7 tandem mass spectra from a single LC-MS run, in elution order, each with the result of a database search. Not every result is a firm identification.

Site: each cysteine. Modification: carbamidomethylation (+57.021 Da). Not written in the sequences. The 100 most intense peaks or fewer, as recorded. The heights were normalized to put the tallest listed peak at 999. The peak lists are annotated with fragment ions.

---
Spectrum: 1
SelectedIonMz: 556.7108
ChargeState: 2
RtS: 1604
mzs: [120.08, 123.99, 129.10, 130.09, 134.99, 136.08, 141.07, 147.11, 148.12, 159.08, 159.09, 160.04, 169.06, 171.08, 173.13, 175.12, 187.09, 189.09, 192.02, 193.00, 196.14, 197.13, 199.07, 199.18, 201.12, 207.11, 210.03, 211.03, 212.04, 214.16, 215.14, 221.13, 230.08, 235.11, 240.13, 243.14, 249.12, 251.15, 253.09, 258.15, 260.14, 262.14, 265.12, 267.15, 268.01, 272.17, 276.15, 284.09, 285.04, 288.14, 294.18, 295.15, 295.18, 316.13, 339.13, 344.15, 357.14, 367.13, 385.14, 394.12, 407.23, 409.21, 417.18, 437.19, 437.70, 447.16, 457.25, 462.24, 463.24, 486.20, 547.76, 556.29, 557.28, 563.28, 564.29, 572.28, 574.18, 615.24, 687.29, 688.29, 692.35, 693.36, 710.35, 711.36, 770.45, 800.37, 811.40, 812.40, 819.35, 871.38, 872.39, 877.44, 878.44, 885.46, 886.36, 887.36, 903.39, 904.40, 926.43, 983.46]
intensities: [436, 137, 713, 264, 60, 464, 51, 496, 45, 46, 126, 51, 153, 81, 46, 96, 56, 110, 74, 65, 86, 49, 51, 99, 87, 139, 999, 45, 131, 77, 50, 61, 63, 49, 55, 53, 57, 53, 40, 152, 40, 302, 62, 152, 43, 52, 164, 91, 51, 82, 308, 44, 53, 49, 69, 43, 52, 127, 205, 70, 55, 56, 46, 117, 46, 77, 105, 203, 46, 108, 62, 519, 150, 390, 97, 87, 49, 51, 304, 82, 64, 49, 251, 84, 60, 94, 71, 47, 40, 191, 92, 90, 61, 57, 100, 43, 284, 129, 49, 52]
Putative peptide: not identified
Precursor neutral mass: 1111.407 Da
A peptide near this m/z would explain some peaks: EGDTFTWEK/2 at m/z 556.75, with y1+ 147.11, y2+ 276.15, y3+ 462.24, y4+ 563.28, y5+ 710.35, y6+ 811.40, y7+ 926.43

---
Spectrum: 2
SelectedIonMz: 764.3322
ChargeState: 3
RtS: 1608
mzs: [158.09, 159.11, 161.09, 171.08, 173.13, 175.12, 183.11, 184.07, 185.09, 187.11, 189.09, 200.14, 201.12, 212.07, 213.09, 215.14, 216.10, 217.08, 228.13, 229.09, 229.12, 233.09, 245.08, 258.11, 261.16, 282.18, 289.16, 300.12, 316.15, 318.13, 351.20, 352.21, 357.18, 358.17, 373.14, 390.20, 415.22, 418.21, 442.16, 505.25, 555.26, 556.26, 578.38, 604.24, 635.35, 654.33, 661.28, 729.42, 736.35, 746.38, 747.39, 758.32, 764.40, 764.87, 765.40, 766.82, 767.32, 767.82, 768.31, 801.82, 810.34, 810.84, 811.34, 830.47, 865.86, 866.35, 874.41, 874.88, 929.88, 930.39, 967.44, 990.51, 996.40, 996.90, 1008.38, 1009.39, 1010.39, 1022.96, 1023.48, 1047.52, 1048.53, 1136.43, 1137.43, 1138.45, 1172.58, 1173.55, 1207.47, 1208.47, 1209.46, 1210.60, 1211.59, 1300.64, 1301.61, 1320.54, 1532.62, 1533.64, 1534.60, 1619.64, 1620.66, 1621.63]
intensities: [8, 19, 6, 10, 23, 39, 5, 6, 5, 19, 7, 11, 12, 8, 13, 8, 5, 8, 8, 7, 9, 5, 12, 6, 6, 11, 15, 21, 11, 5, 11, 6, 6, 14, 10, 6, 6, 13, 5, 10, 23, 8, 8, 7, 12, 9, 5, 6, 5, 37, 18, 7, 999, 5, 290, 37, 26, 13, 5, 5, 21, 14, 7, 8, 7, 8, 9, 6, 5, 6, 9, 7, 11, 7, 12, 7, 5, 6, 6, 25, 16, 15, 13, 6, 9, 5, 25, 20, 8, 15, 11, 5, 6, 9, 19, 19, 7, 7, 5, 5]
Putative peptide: unidentified
Precursor neutral mass: 2289.975 Da

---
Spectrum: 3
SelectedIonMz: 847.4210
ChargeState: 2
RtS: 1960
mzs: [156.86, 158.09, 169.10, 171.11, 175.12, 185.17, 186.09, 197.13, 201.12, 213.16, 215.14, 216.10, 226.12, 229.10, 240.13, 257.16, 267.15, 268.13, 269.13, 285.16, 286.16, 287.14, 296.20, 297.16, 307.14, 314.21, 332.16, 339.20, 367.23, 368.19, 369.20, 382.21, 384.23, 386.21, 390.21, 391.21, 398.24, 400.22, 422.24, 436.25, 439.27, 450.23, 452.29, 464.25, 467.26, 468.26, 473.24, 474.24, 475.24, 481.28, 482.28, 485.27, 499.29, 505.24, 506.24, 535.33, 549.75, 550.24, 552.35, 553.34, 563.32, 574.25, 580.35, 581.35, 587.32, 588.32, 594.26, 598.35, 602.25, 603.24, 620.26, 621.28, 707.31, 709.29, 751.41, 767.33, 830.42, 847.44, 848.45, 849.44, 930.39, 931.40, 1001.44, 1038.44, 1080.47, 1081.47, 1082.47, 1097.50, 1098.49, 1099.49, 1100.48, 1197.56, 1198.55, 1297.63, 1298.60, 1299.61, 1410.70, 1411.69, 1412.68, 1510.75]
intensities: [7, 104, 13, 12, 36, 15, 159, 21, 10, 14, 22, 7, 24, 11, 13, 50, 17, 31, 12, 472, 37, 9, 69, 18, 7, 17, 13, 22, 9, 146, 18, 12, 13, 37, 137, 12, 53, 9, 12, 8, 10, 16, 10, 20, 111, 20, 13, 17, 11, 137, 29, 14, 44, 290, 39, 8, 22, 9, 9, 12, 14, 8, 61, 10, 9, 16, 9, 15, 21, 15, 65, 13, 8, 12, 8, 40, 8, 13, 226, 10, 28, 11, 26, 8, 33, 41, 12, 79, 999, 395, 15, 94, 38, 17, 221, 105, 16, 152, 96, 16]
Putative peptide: no peptide assigned
Precursor neutral mass: 1692.827 Da

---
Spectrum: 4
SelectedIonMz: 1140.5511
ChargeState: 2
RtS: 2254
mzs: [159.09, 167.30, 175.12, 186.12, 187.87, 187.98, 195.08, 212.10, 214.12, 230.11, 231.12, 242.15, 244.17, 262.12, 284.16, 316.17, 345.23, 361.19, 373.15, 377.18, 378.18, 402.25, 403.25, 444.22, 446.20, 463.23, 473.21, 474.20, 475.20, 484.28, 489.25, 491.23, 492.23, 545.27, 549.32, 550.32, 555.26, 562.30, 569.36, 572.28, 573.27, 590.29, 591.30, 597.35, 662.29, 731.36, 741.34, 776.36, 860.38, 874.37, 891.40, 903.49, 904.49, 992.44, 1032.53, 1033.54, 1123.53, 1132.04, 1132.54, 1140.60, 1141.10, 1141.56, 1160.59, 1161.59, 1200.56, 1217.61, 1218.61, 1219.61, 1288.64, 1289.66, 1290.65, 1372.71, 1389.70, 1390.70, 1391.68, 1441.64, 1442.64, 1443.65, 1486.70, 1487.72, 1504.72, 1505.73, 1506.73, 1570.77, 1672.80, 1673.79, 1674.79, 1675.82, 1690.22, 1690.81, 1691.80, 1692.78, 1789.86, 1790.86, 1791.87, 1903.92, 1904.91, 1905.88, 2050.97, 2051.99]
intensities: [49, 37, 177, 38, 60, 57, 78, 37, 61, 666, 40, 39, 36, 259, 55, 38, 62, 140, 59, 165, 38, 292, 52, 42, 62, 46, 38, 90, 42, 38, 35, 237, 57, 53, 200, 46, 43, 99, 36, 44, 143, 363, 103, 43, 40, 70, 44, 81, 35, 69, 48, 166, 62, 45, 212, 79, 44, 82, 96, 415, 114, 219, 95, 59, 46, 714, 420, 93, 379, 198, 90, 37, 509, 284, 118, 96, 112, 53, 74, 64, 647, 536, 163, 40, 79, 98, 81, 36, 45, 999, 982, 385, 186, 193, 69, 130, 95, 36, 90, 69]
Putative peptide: no confident match
Precursor neutral mass: 2279.088 Da

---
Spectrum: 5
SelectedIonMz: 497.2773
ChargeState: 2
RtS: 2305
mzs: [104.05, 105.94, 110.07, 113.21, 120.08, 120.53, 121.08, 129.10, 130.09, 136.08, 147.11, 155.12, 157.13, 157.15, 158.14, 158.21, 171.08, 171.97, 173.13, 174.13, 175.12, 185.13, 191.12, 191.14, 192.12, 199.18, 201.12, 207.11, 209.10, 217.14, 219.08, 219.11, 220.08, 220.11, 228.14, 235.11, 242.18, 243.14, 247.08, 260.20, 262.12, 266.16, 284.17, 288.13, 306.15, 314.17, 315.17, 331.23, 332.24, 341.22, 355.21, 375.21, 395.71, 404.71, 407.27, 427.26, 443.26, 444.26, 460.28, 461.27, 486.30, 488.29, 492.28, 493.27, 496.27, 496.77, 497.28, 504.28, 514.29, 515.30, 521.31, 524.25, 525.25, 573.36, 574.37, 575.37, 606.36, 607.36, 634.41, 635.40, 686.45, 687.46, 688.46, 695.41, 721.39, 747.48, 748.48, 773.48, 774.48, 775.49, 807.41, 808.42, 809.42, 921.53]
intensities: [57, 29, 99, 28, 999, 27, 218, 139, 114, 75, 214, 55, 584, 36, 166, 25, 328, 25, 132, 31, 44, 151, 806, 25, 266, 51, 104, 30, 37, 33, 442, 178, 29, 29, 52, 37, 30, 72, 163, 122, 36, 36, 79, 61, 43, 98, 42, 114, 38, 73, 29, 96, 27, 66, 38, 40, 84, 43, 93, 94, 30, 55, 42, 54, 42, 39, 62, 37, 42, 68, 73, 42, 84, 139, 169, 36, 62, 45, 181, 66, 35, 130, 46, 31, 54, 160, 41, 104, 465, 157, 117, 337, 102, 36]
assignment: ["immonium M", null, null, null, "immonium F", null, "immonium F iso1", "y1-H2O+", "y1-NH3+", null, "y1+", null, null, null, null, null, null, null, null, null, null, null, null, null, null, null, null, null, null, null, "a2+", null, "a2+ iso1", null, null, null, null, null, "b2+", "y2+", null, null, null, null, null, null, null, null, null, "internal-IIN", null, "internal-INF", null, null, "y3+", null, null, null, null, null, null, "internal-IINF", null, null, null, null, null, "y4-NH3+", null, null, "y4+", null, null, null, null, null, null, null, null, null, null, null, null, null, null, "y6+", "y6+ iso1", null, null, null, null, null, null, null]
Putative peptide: DMIINFLK
How sure: 80%
Alternatives: none of these, probability 20%
Precursor neutral mass: 992.540 Da
Probably co-isolated: AFSILEALK/2 at m/z 496.30, with b2+ 219.11, b3+ 306.15, y3+ 331.23, y4+ 460.28, y6+ 686.45, y7+ 773.48

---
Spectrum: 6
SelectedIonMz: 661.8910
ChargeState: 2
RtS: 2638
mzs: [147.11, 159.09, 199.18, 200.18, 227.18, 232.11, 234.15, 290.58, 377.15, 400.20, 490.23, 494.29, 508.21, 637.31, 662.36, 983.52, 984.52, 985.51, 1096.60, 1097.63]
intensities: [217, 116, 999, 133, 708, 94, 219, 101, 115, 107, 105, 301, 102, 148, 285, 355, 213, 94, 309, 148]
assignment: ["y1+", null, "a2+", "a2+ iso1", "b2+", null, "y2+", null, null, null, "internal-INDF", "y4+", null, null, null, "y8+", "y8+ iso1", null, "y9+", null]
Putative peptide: ILINDFLFLSK
How sure: 95%
Chemical formula: C65H103N13O16; Cleavages seen: 5 of 10; Precursor neutral mass: 1321.767 Da

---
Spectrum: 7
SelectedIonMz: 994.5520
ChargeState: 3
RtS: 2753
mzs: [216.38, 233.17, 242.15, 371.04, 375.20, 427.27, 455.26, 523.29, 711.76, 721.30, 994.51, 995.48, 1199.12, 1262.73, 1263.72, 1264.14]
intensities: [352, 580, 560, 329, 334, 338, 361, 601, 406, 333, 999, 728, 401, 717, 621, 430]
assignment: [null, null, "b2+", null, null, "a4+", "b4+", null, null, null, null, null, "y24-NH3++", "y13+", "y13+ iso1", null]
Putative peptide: LQNVLSSFISSETLSLPHIAVVGAQSVGK
How sure: 60%
Alternatives: none of these, probability 40%
Precursor neutral mass: 2980.634 Da

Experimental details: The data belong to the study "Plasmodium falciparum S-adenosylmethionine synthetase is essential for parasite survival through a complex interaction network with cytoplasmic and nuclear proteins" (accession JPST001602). Recorded for this sample: organism: Plasmodium falciparum; strain: NF54; extract: streptavidin pull-down of biotinylated proteins; method: nanoLC-MS/MS Orbitrap Exploris 480 DDA positive mode. Digestion enzyme: trypsin. MS/MS fragmentation: HCD.